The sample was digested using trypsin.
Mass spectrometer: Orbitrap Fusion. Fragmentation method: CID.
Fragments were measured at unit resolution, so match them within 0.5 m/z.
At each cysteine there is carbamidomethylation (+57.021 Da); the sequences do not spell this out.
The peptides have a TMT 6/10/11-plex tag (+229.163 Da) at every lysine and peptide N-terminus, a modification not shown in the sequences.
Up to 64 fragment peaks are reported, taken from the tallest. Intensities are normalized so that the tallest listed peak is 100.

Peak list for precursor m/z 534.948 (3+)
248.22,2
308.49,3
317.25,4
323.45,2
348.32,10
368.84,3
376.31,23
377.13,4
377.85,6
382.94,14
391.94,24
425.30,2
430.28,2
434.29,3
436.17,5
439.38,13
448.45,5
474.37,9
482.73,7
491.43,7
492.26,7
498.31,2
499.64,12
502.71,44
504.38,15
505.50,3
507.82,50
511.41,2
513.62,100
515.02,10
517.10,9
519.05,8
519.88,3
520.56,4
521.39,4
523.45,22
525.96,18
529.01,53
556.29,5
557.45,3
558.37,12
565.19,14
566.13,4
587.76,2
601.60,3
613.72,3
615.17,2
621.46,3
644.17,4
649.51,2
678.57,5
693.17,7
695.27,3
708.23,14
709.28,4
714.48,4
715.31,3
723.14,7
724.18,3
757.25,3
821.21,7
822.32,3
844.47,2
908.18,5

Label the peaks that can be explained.
474.37 is y4 | 708.23 is y6 | 523.45 is y9++ | 317.25 is b1 | 430.28 is b2 | 558.37 is b3 | 695.27 is b4 | 348.32 is b4++ | 565.19 is b8++ | 439.38 is b6-H2O++ | 391.94 is b5++ or y10+++ | 529.01 is parent-H2O+++ | 709.28 is y6 13C

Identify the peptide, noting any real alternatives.
SIQHSISM[Oxidation]PAMR (99%)

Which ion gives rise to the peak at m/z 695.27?
The signal at m/z 695.27 is annotated b4: the first 4 residues (SIQH), charge 1+.

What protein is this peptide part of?
Isoform 4 of Tumor protein D52 (TPD52, P55327-4), residues 141 to 152 (other genes whose proteins hold it: 1).

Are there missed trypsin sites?
Missed cleavages: none.